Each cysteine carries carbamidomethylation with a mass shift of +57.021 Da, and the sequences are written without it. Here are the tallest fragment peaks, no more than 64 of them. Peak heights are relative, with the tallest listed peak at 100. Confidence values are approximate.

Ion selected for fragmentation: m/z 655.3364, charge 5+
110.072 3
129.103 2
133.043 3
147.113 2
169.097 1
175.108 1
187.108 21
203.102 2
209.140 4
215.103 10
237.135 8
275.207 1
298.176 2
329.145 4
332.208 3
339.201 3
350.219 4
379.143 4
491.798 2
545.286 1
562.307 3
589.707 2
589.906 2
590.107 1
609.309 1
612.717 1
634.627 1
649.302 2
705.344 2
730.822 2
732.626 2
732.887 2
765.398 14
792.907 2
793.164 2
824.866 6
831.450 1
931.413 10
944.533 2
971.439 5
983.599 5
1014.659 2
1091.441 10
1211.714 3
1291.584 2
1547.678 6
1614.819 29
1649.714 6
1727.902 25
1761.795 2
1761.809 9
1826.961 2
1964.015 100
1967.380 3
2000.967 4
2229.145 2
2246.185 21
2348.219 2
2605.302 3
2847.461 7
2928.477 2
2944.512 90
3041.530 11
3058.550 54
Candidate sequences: {"DVNPGGKEETPGQRPAVTETHQLAELNEKK": "90%"}
Chemical formula: C138H226N42O50
Monoisotopic mass: 3271.6433 Da
Precursor mass error: +0.7 ppm
Bond coverage: 9 of 29
Protein match: Serine/arginine repetitive matrix protein 2 (SRRM2, Q9UQ35)
Position in protein: 102-131
Protein's organism: Homo sapiens
Order not shown by the fragments: D1-V2, G5-K7, E8-T10, P11-Q22, A24-E28
Ion assignments:
147.113	y1
275.207	y2
831.450	y7
944.533	y8
2246.185	y20
2605.302	y23
2847.461	y26
2944.512	y27
589.707	y27^5
3058.550	y28
215.103	b2
329.145	b3
129.103	y1-H2O
2229.145	y20-NH3
3041.530	y28-NH3
1291.584	b13-H2O
187.108	a2
169.097	internal-PA
110.072	imm(H)
589.906	y27^5 13C
590.107	y27^5 13C2

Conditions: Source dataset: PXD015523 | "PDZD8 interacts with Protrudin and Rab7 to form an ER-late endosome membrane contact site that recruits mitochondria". Sampled organism(s): Homo sapiens. Experimental condition: strain: HCT116; material: cells; treatment: DSP crosslinking; extract: immunoprecipitation, on-bead tryptic digest. The peptides result from digestion with trypsin. Acquired on Q Exactive Plus. Fragments with a clear isotope pattern were recalculated as singly charged ions.